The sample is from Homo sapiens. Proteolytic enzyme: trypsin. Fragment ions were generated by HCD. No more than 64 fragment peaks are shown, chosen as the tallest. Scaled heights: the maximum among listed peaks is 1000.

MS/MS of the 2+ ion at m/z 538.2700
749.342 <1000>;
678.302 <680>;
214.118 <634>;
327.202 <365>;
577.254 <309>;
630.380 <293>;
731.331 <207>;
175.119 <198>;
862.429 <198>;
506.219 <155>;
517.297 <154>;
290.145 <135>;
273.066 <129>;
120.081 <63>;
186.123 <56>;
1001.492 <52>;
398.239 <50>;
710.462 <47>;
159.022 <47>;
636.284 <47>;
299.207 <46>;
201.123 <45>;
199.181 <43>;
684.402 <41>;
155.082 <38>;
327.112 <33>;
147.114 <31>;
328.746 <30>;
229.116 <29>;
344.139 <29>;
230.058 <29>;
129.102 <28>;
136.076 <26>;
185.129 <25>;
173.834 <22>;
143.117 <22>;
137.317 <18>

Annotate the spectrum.
y1 = 175.119, y2 = 290.145, y4 = 506.219, y5 = 577.254, y6 = 678.302, y7 = 749.342, y8 = 862.429, b2 = 214.118, b3 = 327.202, b4 = 398.239, y7-H2O = 731.331, a2 = 186.123, a3 = 299.207, int. LA = 185.129

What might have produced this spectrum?
* [+43.0058]-GLLATASEDR, secure, 99%